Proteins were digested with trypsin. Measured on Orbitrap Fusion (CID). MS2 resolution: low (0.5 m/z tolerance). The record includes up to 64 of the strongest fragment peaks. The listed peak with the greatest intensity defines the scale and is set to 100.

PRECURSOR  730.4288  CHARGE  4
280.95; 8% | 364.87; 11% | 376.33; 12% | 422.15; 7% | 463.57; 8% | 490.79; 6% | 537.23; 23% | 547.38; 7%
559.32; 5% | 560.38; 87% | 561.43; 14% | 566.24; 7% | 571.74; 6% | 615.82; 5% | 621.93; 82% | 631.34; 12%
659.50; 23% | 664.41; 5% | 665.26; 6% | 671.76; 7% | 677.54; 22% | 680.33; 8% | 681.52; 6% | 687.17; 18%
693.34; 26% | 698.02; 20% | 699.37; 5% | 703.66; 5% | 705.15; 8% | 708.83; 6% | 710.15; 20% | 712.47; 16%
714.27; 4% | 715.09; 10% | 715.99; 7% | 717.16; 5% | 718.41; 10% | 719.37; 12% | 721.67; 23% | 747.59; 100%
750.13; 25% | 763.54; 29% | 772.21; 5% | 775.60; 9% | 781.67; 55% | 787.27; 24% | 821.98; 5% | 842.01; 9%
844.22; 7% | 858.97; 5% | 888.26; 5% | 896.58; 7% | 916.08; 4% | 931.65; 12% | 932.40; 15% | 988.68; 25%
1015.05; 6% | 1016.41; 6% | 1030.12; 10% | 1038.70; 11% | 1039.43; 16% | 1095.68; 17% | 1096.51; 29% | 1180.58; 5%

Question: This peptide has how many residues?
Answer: Its length is 23 residues.

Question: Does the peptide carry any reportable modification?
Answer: Yes, the peptide is modified: a TMT 6/10/11-plex tag on the N-terminus, a TMT 6/10/11-plex tag on K6 and a TMT 6/10/11-plex tag on K23.

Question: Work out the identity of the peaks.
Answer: 376.33 (y1); 560.38 (y3); 280.95 (y3^2+); 631.34 (y4); 364.87 (y5^2+); 537.23 (b6^2+); 698.02 (b10^2+); 747.59 (b11^2+); 896.58 (b14^2+); 932.40 (b15^2+); 988.68 (b16^2+); 1039.43 (b17^2+); 1096.51 (b18^2+); 1038.70 (y8-H2O); 1030.12 (b17-H2O^2+); 561.43 (y3 M+1)

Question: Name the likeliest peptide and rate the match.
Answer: [TMT6plex]-LPTSSK[TMT6plex]PPGAVPSNALTNPAPSK[TMT6plex]
Confidence in the match: 99%
Next best: -

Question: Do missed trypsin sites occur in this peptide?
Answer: Count: 0.

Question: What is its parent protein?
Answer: Mitochondrial antiviral-signaling protein (MAVS, Q7Z434), residues 326 to 348.

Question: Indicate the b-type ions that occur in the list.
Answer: b6, b10, b11, b14, b15, b16, b17 and b18.